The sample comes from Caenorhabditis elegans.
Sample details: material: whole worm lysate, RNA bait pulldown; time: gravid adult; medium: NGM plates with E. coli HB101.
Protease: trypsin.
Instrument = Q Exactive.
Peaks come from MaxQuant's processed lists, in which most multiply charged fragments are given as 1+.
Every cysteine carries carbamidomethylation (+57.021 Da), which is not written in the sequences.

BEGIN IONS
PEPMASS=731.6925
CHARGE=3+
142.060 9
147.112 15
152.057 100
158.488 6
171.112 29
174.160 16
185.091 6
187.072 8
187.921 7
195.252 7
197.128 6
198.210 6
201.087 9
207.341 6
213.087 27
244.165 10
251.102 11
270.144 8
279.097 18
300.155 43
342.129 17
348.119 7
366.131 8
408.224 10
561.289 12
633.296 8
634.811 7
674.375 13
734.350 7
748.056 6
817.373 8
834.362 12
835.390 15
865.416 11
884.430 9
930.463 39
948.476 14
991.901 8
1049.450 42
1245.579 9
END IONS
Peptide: (-17.03)-QLAEATHTIPDETELTDTPK
Certainty: 0.90
Modifications: cyclisation to pyroglutamate on the N-terminus
Formula: C94H149N23O37
Calculated monoisotopic mass: 2192.0485 Da
Precursor error: +3.3 ppm
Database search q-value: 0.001
Protein's organism: Caenorhabditis elegans
Observed mass: 2192.056 Da
Order taken from the database: Q1-H7, P10-E14, T16-T18
Annotation: y1 at 147.112; a2 at 197.128; y2 at 244.165; PDE internal at 342.129; y5 at 561.289; y6 at 674.375; b7 at 734.350; b8-H2O at 817.373; b8 at 835.390; b9-H2O at 930.463; b9 at 948.476; y11 at 1245.579